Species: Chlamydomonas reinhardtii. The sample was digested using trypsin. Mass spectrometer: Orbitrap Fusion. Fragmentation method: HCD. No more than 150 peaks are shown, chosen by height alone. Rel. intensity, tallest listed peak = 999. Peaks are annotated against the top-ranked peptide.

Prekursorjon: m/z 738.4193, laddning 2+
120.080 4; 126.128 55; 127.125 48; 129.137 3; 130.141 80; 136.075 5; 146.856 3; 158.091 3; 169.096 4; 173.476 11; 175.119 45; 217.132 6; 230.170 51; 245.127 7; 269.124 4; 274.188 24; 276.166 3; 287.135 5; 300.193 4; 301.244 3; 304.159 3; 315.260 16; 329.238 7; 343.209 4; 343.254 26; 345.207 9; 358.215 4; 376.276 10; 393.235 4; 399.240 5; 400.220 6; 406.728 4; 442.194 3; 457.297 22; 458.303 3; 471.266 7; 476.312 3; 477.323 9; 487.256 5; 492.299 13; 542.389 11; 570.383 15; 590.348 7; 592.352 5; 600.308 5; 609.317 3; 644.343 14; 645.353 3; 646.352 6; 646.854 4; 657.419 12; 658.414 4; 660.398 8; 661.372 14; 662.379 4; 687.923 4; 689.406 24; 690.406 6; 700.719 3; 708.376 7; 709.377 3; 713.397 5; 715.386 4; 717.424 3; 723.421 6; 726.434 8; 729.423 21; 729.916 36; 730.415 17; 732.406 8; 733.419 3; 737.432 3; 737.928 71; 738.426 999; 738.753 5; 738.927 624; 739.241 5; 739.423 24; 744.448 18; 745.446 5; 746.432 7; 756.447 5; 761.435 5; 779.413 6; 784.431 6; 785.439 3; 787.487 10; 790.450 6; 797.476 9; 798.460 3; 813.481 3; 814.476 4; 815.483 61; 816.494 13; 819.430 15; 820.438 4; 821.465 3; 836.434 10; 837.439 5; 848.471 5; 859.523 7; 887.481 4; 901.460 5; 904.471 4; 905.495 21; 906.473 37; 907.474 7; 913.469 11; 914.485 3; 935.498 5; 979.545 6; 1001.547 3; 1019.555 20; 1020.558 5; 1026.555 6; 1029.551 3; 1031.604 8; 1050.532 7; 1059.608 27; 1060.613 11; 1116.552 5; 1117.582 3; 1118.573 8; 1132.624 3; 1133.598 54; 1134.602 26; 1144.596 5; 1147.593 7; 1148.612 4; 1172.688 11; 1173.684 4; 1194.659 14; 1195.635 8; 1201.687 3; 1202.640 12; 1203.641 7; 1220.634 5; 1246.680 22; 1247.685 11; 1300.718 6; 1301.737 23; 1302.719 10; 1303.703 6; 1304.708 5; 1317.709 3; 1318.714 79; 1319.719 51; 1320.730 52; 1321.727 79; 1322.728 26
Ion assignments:
m/z 175.119: y1 +R
m/z 304.159: y2 +E
m/z 661.372: y5 +PFL
m/z 732.406: y6 +A
m/z 819.430: y7 +S
m/z 906.473: y8 +S
m/z 1019.555: y9 +L
m/z 1133.598: y10 +N
m/z 343.254: b1 +[TMT6plex]-L
m/z 457.297: b2 +N
m/z 570.383: b3 +L
m/z 657.419: b4 +S
m/z 744.448: b5 +S
m/z 815.483: b6 +A
m/z 1059.608: b8 +PF
m/z 1172.688: b9 +L
m/z 1301.737: b10 +E
m/z 158.091: y1-17
m/z 287.135: y2-17
m/z 399.240: y3-18
m/z 400.220: y3-17
m/z 644.343: y5-17
m/z 715.386: y6-17
m/z 1001.547: y9-18
m/z 726.434: b5-18
m/z 797.476: b6-18
m/z 798.460: b6-17
m/z 315.260: a1
m/z 542.389: a3
m/z 787.487: a6
m/z 729.423: prec-18(2+)
m/z 729.916: prec-17(2+)
m/z 738.426: prec(2+)
m/z 169.096: int AP
m/z 217.132: int PF-28
m/z 245.127: int PF
m/z 358.215: int PFL
m/z 487.256: int PFLE
m/z 120.080: imm. F
m/z 230.170: tag ion
m/z 126.128: reporter
m/z 127.125: reporter
m/z 129.137: reporter
m/z 130.141: reporter
m/z 458.303: b2 iso1
m/z 662.379: y5 iso1
m/z 730.415: prec-17(2+) iso1
m/z 738.927: prec(2+) iso1
m/z 739.423: prec(2+) iso2
m/z 745.446: b5 iso1
m/z 820.438: y7 iso1
m/z 907.474: y8 iso1
m/z 1020.558: y9 iso1
m/z 1060.613: b8 iso1
m/z 1134.602: y10 iso1
m/z 1173.684: b9 iso1
Best hit: [TMT6plex]-LNLSSAPFLER (0.90)
Theoretical neutral mass: 1474.8347 Da; Backbone bonds with an ion: 9 of 10; Protein: Eukaryotic translation initiation factor 3 subunit H (CHLRE_16g676314v5, A8JBC8); Taxon: Chlamydomonas reinhardtii; Precursor neutral mass: 1474.824 Da